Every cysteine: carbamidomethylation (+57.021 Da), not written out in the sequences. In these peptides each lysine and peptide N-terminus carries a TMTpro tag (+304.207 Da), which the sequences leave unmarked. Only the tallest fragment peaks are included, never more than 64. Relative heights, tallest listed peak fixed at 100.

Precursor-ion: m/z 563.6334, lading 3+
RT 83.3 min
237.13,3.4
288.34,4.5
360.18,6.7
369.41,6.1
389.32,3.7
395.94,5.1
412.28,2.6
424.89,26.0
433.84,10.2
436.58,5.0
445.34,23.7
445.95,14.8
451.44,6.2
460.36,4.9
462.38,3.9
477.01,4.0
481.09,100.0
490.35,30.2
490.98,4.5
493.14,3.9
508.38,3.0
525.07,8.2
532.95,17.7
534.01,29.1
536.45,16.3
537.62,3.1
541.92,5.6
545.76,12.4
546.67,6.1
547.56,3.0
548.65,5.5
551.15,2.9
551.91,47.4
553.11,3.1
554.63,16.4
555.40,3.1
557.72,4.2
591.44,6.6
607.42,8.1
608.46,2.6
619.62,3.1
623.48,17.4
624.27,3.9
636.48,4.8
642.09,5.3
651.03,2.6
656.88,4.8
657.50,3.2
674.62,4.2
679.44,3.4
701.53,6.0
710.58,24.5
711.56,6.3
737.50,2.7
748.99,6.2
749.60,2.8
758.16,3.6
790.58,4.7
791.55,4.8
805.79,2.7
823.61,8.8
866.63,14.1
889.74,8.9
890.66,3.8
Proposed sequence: MEATELSSFTIR [99%]
Molecular formula: C67[13C]7H122N16[15N]2O24S
Precursor mass error: +0.5 ppm
Bond coverage: 8 of 11
From protein: Transmembrane protein PVRIG (PVRIG, Q6DKI7)
Protein positions: 50-61
Protein's organism: Homo sapiens
Observed mass: 1687.878 Da
Marked peaks: 288.34 is y_2; 389.32 is y_3; 433.84 is b_5 2+; 477.01 is y_8 2+; 490.35 is b_6 2+; 525.07 is b_7-H2O 2+; 534.01 is b_7 2+; 536.45 is y_4; 537.62 is y_4 13C; 623.48 is y_5; 636.48 is b_3; 710.58 is y_6; 711.56 is y_6 13C; 737.50 is b_4; 823.61 is y_7; 866.63 is b_5

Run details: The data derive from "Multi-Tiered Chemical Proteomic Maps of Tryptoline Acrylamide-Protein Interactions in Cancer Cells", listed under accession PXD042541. This sample is of Homo sapiens origin. Human cancer cells treated with alkynylated stereoprobes; labelled proteins enriched and analysed by multiplexed chemoproteomic LC-MS/MS on Orbitrap Fusion/Eclipse. Sample details: strain: Ramos; material: cells. Protease used: trypsin. Fragmentation: CID. The fragment scans are low resolution (about ±0.5 m/z).